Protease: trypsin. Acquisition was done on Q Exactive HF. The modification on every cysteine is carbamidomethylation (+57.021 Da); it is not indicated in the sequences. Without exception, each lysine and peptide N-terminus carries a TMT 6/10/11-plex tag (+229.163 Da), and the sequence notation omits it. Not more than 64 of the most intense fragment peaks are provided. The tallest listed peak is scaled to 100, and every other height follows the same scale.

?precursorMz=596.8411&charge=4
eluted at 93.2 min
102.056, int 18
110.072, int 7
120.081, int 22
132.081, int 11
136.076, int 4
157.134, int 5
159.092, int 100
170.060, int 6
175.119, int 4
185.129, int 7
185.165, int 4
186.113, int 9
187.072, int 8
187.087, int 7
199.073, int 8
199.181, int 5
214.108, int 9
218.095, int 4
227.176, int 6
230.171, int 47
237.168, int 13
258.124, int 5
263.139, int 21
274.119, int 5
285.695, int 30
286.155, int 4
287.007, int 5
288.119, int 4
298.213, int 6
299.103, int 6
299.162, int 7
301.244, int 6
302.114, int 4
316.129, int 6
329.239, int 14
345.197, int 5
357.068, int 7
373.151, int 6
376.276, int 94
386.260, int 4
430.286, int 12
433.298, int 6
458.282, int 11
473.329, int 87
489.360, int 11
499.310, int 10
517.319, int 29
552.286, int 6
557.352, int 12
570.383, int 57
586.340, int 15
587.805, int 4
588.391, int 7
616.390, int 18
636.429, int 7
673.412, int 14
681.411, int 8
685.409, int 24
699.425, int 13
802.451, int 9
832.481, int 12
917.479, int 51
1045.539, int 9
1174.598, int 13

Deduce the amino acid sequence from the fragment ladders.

From precursor m/z 596.8411 and charge 4+, the neutral mass comes to 2383.335 Da.

y series, C-terminal end first, starting from the mass of water plus a proton (19.018):
y1 376.276: +357.258 = K(+229.16)
y2 473.329: +97.053 = P
y3 570.383: +97.054 = P
y4 699.425: +129.042 = E
Remaining mass between the last y ion and MH+: 1684.92 = a gap of unknown composition

From the N-terminus, the b series, with one proton (1.007) as its origin:
b1 329.239: +328.232 = V with the terminal +229.16
b2 430.286: +101.047 = T
b3 517.319: +87.033 = S
b4 616.390: +99.071 = V
b5 673.412: +57.022 = G
b6 802.451: +129.039 = E
b7 917.479: +115.028 = D
b9 1174.598: +257.119 = perhaps A + W, or E + Q (order unknown)

Given the precursor mass, the b ion at 1174.598 and the y ion at 699.425 break bonds that are 511.33 apart: a gap of unknown composition

These steps get as far as VTSVGED(257.119 Da)(511.33 Da)EPPK, leaving the gaps open.

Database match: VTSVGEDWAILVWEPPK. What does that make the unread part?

- WA: calculated 257.116, observed 257.119
- ILVW: calculated 511.316, observed 511.33
The peptide's calculated mass is 2383.319 Da.

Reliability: 0.99
Explained peaks: 102.056 imm. E | 157.134 int(AI-CO) | 159.092 imm. W | 185.129 int(AI) | 187.072 int(GE) | 199.181 int(IL-CO) | 227.176 int(IL) | 230.171 intact tag | 237.168 y2++ | 258.124 int(WA) | 274.119 int(DW-CO) | 285.695 y3++ | 286.155 int(VW) | 298.213 int(AIL) | 301.244 a1 | 302.114 int(DW) | 316.129 int(WE) | 329.239 b1 | 373.151 int(DWA) | 376.276 y1 | 430.286 b2 | 473.329 y2 | 499.310 b3-H2O | 517.319 b3 | 570.383 y3 | 588.391 a4 | 616.390 b4 | 673.412 b5 | 681.411 y4-H2O | 699.425 y4 | 802.451 b6 | 917.479 b7 | 1174.598 b9